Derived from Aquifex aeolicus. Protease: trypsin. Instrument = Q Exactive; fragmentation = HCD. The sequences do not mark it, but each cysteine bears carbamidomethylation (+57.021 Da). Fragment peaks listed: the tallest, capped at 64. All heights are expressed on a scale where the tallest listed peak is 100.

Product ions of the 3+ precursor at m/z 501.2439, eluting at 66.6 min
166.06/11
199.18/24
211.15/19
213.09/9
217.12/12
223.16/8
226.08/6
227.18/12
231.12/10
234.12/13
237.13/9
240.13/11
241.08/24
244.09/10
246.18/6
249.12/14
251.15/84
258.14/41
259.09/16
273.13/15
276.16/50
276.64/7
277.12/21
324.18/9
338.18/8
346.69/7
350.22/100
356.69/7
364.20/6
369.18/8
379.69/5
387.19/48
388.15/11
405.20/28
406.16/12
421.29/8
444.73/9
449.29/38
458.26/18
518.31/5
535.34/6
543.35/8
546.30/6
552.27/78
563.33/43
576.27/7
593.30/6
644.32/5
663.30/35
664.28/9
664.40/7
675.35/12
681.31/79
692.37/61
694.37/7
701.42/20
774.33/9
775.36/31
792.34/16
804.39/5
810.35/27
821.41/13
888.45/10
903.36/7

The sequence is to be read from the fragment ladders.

The neutral mass is 1500.710 Da for the 3+ precursor at m/z 501.2439.

Starting from water plus a proton (19.018), the y series reads from the C-terminus:
y2 276.16: +257.14 = a gap consistent with E + K, or R + T
y3 405.20: +129.04 = E
y4 552.27: +147.07 = F
y5 681.31: +129.04 = E
y6 810.35: +129.04 = E
Whole peptide (MH+) minus the last y ion: 691.37 = a gap that this step does not resolve

b ions: N-terminus first, starting mass one proton (1.007):
b2 251.15: +250.14 = a gap consistent with H + L/I
b3 350.22: +99.07 = V
b4 449.29: +99.07 = V
b5 563.33: +114.04 = N
b6 692.37: +129.04 = E
b7 821.41: +129.04 = E

That gives (250.14 Da)VVNEEEFE(257.14 Da); these steps do not settle the rest.

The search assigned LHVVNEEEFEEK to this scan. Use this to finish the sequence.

The gap of 250.14 is LH, calculated 250.143.
The gap of 257.14 is EK, calculated 257.138.
Peptide mass: 1500.710 Da (calculated).

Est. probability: 99%
Identified fragments:
- 276.16: y_2
- 405.20: y_3
- 552.27: y_4
- 276.64: y_4 2+
- 681.31: y_5
- 810.35: y_6
- 251.15: b_2
- 350.22: b_3
- 449.29: b_4
- 563.33: b_5
- 692.37: b_6
- 346.69: b_6 2+
- 821.41: b_7
- 258.14: y_2-H2O
- 387.19: y_3-H2O
- 663.30: y_5-H2O
- 664.28: y_5-NH3
- 792.34: y_6-H2O
- 546.30: b_5-NH3
- 675.35: b_6-NH3
- 338.18: b_6-NH3 2+
- 804.39: b_7-NH3
- 223.16: a_2
- 421.29: a_4
- 535.34: a_5
- 226.08: int(NE-H2O)
- 237.13: int(HV)
- 244.09: int(NE)
- 249.12: int(EF-CO)
- 277.12: int(EF)
- 388.15: int(EEF-H2O)
- 406.16: int(EEF)
Probable second peptide in the scan: ILMADPDVK (2+), giving b_2 227.18, y_2 246.18, y_4 458.26, y_6 644.32, y_7 775.36, y_8 888.45